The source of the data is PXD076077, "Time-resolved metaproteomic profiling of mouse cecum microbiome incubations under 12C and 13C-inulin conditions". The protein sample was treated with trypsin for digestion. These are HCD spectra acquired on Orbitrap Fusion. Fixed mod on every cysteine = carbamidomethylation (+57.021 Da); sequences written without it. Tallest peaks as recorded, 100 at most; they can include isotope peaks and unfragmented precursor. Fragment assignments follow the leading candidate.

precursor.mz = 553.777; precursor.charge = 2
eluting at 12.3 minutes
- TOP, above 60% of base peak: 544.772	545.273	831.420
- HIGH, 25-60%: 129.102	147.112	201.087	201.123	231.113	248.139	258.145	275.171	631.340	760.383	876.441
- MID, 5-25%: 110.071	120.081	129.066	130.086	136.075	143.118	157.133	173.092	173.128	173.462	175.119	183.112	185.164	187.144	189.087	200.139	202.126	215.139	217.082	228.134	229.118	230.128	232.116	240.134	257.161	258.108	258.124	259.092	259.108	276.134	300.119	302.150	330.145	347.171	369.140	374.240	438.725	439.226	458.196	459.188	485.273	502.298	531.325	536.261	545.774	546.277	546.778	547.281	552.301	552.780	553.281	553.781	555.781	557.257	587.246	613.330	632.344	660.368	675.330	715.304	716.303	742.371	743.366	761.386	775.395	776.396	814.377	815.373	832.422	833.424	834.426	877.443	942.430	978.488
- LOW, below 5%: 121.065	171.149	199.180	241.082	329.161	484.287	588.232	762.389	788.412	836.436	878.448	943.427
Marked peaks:
120.081 F immonium
129.102 y1-H2O
130.086 y1-NH3
147.112 y1
173.092 internal-AE-CO
200.139 internal-QV-CO
201.087 internal-AE
228.134 internal-QV
241.082 internal-EE-H2O
248.139 a2
257.161 y2-H2O
258.108 internal-EQ
258.124 b2-H2O
258.145 y2-NH3
259.092 internal-EE
259.108 b2-NH3
275.171 y2
276.134 b2
329.161 b3-H2O
330.145 b3-NH3
347.171 b3
374.240 y3
459.188 b4-NH3
484.287 y4-H2O
485.273 y4-NH3
502.298 y4
544.772 p-H2O²⁺
545.273 p-H2O²⁺ iso1
545.774 p-H2O²⁺ iso2
546.277 p-H2O²⁺ iso3
553.781 p²⁺
587.246 b5-H2O
588.232 b5-NH3
613.330 y5-H2O
631.340 y5
632.344 y5 iso1
715.304 b6-H2O
716.303 b6-H2O iso1
742.371 y6-H2O
760.383 y6
761.386 y6 iso1
762.389 y6 iso2
814.377 b7-H2O
815.373 b7-H2O iso1
831.420 y7
832.422 y7 iso1
833.424 y7 iso2
834.426 y7 iso3
942.430 b8-H2O
943.427 b8-H2O iso1
978.488 y8
Assignment: QFAEEQVQK
Estimated confidence: 99%
Other possibilities: nothing close
Modifications: none | Chemical formula: C48H75N13O17 | Calculated monoisotopic mass: 1105.5404 Da | Share of listed intensity explained: 64% | Cleavages seen: 8 of 8 | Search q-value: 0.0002 | Order taken from the database: none